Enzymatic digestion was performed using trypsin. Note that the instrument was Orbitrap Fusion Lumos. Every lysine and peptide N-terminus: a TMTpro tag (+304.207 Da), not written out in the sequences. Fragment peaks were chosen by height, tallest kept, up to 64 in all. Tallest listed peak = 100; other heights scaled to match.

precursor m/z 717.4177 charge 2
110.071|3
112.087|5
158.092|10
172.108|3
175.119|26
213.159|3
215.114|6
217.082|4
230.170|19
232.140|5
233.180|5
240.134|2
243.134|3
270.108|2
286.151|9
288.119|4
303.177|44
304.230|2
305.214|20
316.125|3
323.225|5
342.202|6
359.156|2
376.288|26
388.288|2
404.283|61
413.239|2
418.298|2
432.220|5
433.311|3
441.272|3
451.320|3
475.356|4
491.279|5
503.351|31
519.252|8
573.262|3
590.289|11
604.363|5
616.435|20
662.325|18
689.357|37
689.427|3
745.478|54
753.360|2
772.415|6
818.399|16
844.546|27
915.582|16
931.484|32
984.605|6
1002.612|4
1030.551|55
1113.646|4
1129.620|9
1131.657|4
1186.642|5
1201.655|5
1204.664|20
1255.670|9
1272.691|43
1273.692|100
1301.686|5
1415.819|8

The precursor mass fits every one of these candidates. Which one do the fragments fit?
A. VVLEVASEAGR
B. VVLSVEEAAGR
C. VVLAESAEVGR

(A)
How many b and y ions match? 18 for A, 10 for B and 8 for C.

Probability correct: 0.99
Labelled peaks: [(112.087, "R-NH3 immonium"), (158.092, "y1-NH3"), (175.119, "y1"), (213.159, "internal VL"), (215.114, "y2-NH3"), (217.082, "internal SE"), (232.140, "y2"), (243.134, "internal LE"), (270.108, "internal ASE-H2O"), (286.151, "y3-NH3"), (288.119, "internal ASE"), (303.177, "y3"), (305.214, "whole tag"), (342.202, "internal VLE"), (359.156, "internal ASEA"), (376.288, "a1"), (404.283, "b1"), (413.239, "internal LEVA"), (432.220, "y4"), (441.272, "internal VLEV"), (475.356, "a2"), (503.351, "b2"), (519.252, "y5"), (573.262, "y6-NH3"), (590.289, "y6"), (616.435, "b3"), (689.357, "y7"), (745.478, "b4"), (818.399, "y8"), (844.546, "b5"), (915.582, "b6"), (931.484, "y9"), (984.605, "b7-H2O"), (1002.612, "b7"), (1030.551, "y10"), (1113.646, "b8-H2O"), (1131.657, "b8")]